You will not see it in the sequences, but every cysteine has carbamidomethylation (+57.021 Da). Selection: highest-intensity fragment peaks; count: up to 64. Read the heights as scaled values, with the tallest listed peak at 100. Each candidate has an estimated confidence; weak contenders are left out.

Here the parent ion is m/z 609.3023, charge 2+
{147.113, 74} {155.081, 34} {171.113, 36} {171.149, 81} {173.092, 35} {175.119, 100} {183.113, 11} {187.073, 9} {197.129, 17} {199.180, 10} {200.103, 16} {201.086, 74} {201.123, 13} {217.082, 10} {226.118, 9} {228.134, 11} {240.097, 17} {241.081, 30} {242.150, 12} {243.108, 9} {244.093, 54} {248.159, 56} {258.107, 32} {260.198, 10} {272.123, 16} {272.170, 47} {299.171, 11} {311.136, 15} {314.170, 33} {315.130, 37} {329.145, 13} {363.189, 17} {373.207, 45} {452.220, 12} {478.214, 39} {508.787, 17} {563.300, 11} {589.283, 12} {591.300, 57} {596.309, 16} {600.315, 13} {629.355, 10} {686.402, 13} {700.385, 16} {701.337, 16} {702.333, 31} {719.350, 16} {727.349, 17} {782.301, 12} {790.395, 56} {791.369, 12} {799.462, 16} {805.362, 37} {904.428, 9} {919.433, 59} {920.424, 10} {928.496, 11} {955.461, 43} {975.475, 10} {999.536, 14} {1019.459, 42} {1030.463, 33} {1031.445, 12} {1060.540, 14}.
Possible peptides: {"GLQEAQLDDTK": "99%"}
Elemental formula: C50H84N14O21; Theoretical neutral mass: 1216.5935 Da; Explained intensity: 31%; Cleavages seen: 9 of 10; Source protein: FYVE and coiled-coil domain-containing protein 1 (FYCO1, Q9BQS8); Residues: 594-604; Protein's organism: Homo sapiens
Explained peaks: {"147.113": "y1", "171.113": "b2", "248.159": "y2", "299.171": "b3", "311.136": "int. QEA-H2O", "329.145": "int. QEA", "363.189": "y3", "478.214": "y4", "591.300": "y5", "701.337": "y6-H2O", "702.333": "y6-NH3", "719.350": "y6", "790.395": "y7", "919.433": "y8", "1030.463": "y9-NH3"}

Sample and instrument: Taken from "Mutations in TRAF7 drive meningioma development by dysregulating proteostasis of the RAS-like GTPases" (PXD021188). Sampled organism(s): Homo sapiens. Tryptic digests of meningeal cells; about 3 µg peptides on an Ultimate 3000 RSLCnano with in-house C18 column and 140 min gradient, coupled to a Q Exactive HF; data-dependent top-16 acquisition, positive mode, HCD. Experimental condition: material: primary meningeal cells; extract: tryptic digest, total proteome. Digestion enzyme: trypsin. Data acquired on Q Exactive HF.